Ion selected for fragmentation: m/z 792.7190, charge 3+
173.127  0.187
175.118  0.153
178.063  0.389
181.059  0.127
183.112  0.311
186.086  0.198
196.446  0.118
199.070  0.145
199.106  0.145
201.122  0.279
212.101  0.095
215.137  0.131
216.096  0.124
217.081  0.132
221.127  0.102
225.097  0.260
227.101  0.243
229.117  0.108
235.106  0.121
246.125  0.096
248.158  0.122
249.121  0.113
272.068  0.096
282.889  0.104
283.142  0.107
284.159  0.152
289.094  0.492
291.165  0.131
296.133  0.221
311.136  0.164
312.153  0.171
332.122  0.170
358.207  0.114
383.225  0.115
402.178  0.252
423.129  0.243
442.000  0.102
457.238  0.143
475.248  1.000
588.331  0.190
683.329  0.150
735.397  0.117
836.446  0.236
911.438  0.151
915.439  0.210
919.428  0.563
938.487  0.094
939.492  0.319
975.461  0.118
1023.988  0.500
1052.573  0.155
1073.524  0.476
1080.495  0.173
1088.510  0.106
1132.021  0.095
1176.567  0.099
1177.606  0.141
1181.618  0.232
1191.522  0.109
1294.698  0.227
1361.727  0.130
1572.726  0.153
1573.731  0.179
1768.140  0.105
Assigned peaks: 291.165 is y3; 475.248 is y5; 588.331 is y6; 735.397 is y7; 836.446 is y8; 975.461 is y18²⁺; 1023.988 is y19²⁺; 1088.510 is y20²⁺; 1132.021 is y21²⁺; 201.122 is b2; 457.238 is y5-H2O; 183.112 is b2-H2O; 312.153 is b3-H2O; 173.127 is a2
Likeliest peptide: LSEPEVGRPEDEAMTFLPSSGK (very likely, 90%)
Monoisotopic mass: 2375.1315 Da | Mass error: +1.5 ppm | Matched intensity: 29% | Cleavages seen: 9 of 21 | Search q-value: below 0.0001 | Observed mass: 2375.135 Da

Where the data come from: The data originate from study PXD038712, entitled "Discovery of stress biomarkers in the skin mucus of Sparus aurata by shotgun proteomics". Sample origin: Sparus aurata. Recorded for this sample: material: skin mucus; treatment: hypoxia. Proteolysis was carried out with trypsin. Instrument = Q Exactive.